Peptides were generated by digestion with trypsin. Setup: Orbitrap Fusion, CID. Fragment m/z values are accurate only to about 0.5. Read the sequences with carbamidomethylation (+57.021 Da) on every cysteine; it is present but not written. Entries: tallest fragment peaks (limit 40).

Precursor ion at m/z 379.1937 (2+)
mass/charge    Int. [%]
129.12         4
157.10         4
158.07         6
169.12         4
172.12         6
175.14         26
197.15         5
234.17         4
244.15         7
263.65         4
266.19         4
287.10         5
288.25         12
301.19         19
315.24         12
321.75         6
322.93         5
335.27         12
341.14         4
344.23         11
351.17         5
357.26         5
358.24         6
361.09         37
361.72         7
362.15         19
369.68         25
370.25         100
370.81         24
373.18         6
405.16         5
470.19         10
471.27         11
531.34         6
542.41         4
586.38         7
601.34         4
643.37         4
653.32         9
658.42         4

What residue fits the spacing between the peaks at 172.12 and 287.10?
Measured gap 114.98 versus residue mass 115.03: a match to aspartate (D).

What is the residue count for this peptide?
The peptide is 7 residues long.

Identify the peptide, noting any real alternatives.
NGDINPK (confident)

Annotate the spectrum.
y_1-H2O 129.12, b_2 172.12, y_2 244.15, b_3 287.10, y_3-NH3 341.14, y_3 358.24, prec-H2O^2 370.25, y_4 471.27, y_5 586.38, y_6 643.37

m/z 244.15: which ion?
The ion y_2 accounts for m/z 244.15: the last 2 residues (PK), charge 1+.

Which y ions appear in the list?
y2, y3, y4, y5 and y6.

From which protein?
Endonuclease/exonuclease/phosphatase domain-containing protein (AB1Y20_021290, A0AB34JLM5), residues 444 to 450.

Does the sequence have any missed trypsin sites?
No, none.